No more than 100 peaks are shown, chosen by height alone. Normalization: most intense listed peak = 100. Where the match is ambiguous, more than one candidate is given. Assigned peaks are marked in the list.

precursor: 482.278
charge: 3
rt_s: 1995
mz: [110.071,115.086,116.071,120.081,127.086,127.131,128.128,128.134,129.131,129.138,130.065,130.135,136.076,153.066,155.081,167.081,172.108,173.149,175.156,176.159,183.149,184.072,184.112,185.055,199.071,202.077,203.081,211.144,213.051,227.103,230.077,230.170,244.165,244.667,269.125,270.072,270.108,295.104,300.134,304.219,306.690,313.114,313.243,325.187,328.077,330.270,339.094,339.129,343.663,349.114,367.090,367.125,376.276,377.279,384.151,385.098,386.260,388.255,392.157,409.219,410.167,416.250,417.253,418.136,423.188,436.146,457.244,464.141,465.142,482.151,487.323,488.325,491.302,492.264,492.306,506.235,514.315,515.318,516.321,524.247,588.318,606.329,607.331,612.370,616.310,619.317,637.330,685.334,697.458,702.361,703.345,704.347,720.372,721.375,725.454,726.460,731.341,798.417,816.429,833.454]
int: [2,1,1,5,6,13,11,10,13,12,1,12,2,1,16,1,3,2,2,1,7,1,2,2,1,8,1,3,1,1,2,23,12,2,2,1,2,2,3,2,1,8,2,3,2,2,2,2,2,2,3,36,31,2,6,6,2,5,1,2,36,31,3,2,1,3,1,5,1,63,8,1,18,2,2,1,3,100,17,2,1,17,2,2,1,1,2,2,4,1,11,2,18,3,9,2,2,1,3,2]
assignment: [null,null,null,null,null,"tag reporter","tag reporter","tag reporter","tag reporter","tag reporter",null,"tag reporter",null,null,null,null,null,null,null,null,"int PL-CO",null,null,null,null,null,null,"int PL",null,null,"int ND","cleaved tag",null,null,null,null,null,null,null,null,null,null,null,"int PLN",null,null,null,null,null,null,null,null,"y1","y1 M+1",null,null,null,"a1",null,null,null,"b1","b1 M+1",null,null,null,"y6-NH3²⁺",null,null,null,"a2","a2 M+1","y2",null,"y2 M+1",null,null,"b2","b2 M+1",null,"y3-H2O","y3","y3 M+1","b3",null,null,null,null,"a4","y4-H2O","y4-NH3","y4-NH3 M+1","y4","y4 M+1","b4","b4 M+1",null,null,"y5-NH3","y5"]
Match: [TMT6plex]-WVPLNDDK[TMT6plex]
Confidence in the match: confident
Elemental formula: C61[13C]8H107N13[15N]2O18
Bonds covered: 7 of 7
Protein match: 6-phosphogluconolactonase (pgl, A0A411DHE2)
Observed mass: 1443.812 Da

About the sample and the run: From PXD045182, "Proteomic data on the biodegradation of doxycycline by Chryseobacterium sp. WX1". Sample from Chryseobacterium sp. P567. Sample details: strain: WX1; material: cells; time: 24 h; medium: doxycycline degradation medium. Proteolysis was carried out with trypsin. The mass spectrometer used was Orbitrap Exploris 480, with HCD as the fragmentation method.